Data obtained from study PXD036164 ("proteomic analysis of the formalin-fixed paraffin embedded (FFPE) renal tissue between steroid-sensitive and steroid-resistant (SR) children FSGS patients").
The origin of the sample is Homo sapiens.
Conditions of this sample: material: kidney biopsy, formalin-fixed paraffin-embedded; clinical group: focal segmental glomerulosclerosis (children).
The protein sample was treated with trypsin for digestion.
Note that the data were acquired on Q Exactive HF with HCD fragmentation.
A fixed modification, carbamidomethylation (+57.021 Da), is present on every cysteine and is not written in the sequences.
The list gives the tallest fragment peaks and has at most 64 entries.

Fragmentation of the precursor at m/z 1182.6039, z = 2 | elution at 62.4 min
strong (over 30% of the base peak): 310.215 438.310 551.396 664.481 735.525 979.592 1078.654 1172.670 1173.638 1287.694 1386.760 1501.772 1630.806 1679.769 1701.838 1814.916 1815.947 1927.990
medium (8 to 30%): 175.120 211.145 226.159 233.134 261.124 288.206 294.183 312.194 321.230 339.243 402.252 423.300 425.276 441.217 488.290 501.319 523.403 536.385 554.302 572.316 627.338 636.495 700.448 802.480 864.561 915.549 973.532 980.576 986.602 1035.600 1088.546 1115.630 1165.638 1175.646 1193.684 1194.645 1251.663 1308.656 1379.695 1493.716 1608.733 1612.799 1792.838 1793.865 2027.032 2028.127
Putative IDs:
#1 M[Oxidation]LPTIIADNAGYDSADLVAQ[Deamidated]LR [medium, 65%]
#2 MLP[Oxidation]TIIADNAGYDSADLVAQ[Deamidated]LR [very low, 30%]
The fragments leave the site open.
From protein: T-complex protein 1 subunit beta (CCT2, P78371)
Protein's organism: Homo sapiens
Measured neutral mass: 2363.193 Da
Identified fragments under the best match:
175.12 → y1
288.21 → y2
488.29 → y4
700.45 → y6
973.53 → y9
1088.55 → y10
1308.66 → y12
1379.70 → y13
1493.72 → y14
1608.73 → y15
1679.77 → y16
1792.84 → y17
261.12 → b2
572.32 → b5
294.18 → b3-64
441.22 → b4-18
554.30 → b5-18
233.13 → a2